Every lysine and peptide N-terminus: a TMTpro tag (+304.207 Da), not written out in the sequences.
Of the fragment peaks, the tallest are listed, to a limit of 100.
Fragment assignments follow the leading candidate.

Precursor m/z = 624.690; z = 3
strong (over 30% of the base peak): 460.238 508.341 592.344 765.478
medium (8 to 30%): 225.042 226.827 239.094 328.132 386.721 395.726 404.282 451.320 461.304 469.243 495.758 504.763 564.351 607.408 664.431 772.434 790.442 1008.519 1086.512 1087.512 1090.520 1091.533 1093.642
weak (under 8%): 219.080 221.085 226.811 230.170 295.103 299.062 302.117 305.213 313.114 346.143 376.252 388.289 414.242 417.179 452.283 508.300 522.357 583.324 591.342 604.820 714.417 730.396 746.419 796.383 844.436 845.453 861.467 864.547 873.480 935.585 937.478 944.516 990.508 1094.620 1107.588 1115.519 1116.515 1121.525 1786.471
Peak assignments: {"y1 +K": 451.320, "y2 +G": 508.341, "y3 +V": 607.408, "y4 +G": 664.431, "y5 +T": 765.478, "y6 +V": 864.547, "y7 +A": 935.585, "b1 +V": 404.282, "b2 +G": 461.304, "b3 +M": 592.344, "b5 +PT": 790.442, "b6 +M[Oxidation]": 937.478, "b7 +A": 1008.519, "b8 +V": 1107.588, "b5-H2O": 772.434, "b6-CH4SO": 873.480, "b7-CH4SO": 944.516, "b7-H2O": 990.508, "a3": 564.351, "int(M[Oxidation]A)": 219.080, "int(PTM[Oxidation]-H2O)": 328.132, "int(PTM[Oxidation])": 346.143, "int(PTM[Oxidation]A)": 417.179, "cleaved tag": 305.213}
Best candidate: VGMPTM[Oxidation]AVTGVGK
Match confidence: high, 99%
Could also be: none close
PTMs: oxidation on M6 | Explained intensity: 55% | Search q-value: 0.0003 | Observed mass: 1871.048 Da

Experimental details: Protease for the digest: trypsin. What were the spectra measured on? Orbitrap Fusion Lumos.